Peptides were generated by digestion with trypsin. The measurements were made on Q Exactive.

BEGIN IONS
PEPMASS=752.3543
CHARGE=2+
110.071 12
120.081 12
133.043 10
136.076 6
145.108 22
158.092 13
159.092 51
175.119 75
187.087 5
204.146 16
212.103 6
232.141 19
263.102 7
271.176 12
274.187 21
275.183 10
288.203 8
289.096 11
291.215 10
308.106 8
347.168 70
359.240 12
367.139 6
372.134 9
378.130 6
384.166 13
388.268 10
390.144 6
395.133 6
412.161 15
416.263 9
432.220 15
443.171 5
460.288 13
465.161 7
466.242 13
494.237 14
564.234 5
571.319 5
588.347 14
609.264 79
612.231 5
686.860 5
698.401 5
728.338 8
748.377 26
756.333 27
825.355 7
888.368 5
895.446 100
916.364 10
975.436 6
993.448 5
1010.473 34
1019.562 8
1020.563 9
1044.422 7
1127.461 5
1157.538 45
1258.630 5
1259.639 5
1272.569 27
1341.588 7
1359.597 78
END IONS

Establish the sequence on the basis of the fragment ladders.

Precursor: m/z 752.3543; charge: 2+; neutral mass: 1502.694 Da.

Series: y; read from: C-terminus; start: water plus a proton (19.018):
y1 175.119: +156.101 = R
y2 288.203: +113.084 = L/I
y3 359.240: +71.037 = A
y4 460.288: +101.048 = T
y5 588.347: +128.059 = Q
y6 748.377: +160.030 = C(+57.02)
y7 895.446: +147.069 = F
y8 1010.473: +115.027 = D
y9 1157.538: +147.065 = F
y10 1272.569: +115.031 = D
From the last y ion to the whole peptide (MH+): 231.13 = S with the terminal +144.10

We read the b series from the N-terminus, starting from a proton (1.007):
b1 232.141: +231.134 = S with the terminal +144.10
b2 347.168: +115.027 = D
b3 494.237: +147.069 = F
b4 609.264: +115.027 = D
b5 756.333: +147.069 = F
b6 916.364: +160.031 = C(+57.02)
b7 1044.422: +128.058 = Q

For the matched peptide, [iTRAQ4plex]-SDFDFC[Carbamidomethyl]QTAIR, the calculated mass is 1502.695 Da. Telling L from I takes more than these masses.

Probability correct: 0.99
Peak annotations: 120.08 imm(F), 133.04 imm(C(cam)), 145.11 cleaved tag, 158.09 y1-17, 175.12 y1, 204.15 a1, 232.14 b1, 263.10 internal-DF, 271.18 y2-17, 288.20 y2, 289.10 internal-C[Carbamidomethyl]Q, 308.11 internal-FC[Carbamidomethyl], 347.17 b2, 359.24 y3, 372.13 internal-C[Carbamidomethyl]QT-18, 378.13 internal-DFD, 390.14 internal-C[Carbamidomethyl]QT, 460.29 y4, 466.24 a3, 494.24 b3, 571.32 y5-17, 588.35 y5, 609.26 b4, 728.34 a5, 748.38 y6, 756.33 b5, 888.37 a6, 895.45 y7, 916.36 b6, 993.45 y8-17, 1010.47 y8, 1044.42 b7, 1127.46 b8-18, 1157.54 y9, 1272.57 y10